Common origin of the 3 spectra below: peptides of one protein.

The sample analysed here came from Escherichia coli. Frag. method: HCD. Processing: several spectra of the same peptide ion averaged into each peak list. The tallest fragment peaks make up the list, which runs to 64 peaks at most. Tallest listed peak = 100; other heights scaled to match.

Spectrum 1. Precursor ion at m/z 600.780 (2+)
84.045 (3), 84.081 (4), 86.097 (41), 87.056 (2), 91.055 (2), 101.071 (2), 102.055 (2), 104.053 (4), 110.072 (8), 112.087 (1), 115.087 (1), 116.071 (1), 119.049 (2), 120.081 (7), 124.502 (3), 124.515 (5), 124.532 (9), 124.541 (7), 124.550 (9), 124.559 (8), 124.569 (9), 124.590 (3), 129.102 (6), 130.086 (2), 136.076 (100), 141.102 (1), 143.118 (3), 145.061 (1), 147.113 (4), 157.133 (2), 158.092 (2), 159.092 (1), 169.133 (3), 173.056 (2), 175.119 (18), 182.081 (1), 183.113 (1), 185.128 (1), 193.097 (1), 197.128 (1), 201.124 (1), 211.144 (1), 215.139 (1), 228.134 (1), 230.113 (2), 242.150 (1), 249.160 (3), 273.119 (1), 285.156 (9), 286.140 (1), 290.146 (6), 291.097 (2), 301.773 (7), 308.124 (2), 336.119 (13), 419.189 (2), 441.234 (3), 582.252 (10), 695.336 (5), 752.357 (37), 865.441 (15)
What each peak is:
y1 +R 175.119
y2 +D 290.146
y3 +E 419.189
y4 +Y 582.252
y5 +L 695.336
y6 +G 752.357
y7 +L 865.441
b2 +DG 173.056
b3 +Y 336.119
y1-NH3 158.092
y2-NH3 273.119
a2 145.061
a3 308.124
immonium E-H2O 84.045
immonium L/I 86.097
immonium E 102.055
immonium R-NH3 112.087
immonium Y 136.076
Best candidate: DGYLGLYEDR, probability 0.99

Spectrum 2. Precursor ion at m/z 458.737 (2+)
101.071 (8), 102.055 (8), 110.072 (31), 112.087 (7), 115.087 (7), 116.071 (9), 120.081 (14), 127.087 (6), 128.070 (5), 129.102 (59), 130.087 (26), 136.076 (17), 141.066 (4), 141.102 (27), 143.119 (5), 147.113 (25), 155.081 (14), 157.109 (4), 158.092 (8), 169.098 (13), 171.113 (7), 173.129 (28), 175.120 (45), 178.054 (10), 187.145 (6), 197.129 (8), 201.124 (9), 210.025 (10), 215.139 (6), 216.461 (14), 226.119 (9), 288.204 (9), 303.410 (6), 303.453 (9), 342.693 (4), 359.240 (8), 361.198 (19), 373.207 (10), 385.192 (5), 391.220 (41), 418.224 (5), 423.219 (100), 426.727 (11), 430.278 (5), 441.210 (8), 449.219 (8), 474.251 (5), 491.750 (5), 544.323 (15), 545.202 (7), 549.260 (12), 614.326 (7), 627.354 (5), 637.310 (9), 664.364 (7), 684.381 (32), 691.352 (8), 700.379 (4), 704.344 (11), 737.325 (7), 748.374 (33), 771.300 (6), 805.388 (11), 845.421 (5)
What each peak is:
y1 +R 175.120
y2 +I 288.204
y3 +A 359.240
y4 +A 430.278
y5 +N 544.323
y6 +M(+15.99) 691.352
y7 +G 748.374
y8 +P 845.421
y8 2+ 423.219
b2 +AP 169.098
b3 +G 226.119
y1-H2O 157.109
y1-NH3 158.092
y6-CH4SO 627.354
y7-CH4SO 684.381
y8-CH4SO 2+ 391.220
a2 141.102
immonium R-NH3 112.087
Best candidate: APGM(+15.99)NAAIR, probability 0.99

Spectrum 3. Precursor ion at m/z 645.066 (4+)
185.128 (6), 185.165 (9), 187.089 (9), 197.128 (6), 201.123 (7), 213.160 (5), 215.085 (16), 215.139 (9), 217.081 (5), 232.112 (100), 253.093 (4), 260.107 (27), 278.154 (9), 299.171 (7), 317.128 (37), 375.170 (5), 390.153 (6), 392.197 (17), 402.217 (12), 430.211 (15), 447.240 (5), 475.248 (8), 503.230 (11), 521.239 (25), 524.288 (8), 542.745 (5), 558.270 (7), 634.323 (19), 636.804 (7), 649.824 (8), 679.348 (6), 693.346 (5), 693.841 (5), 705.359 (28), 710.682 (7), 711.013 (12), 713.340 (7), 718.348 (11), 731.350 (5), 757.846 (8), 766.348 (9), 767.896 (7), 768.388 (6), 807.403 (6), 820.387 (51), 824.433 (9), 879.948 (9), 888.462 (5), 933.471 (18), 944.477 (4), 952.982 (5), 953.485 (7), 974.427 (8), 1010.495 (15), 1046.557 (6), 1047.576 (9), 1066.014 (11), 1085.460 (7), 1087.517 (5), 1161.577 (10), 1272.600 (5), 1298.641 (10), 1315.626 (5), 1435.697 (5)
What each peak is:
y2 +MK 278.154
y3 +N 392.197
y4 +E 521.239
y5 +I 634.323
y6 +A 705.359
y7 +D 820.387
y8 +I 933.471
y9 +I 1046.557
y10 +D 1161.577
y11 +H 1298.641
y11 2+ 649.824
y12 +H 1435.697
y12 2+ 718.348
y14 2+ +LV 824.433
y15 2+ +Q 888.462
y16 2+ +E 952.982
y17 2+ +N(+0.98) 1010.495
b2 +C(+57.02)V 260.107
b3 +G 317.128
b4 +I 430.211
b5 +Q 558.270
b13 2+ 766.348
y3-NH3 375.170
y4-H2O 503.230
y15-NH3 2+ 879.948
y18-NH3 2+ 1066.014
a2 232.112
a4 402.217
AI internal 185.128
LV-CO internal 185.165
LV internal 213.160
HD internal 253.093
GIQ internal 299.171
HHD internal 390.153
y16 2+ isotope 953.485
Best candidate: C(+57.02)VGIQN(+0.98)EQLVHHDIIDAIENMK, probability 0.99

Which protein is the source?
ATP-dependent 6-phosphofructokinase isozyme 1 (pfkA, P0A796).

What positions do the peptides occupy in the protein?
APGMNAAIR (14-22), DGYLGLYEDR (40-49), CVGIQNEQLVHHDIIDAIENMK (284-305).

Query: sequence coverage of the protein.
Coverage 13% (41/320 residues).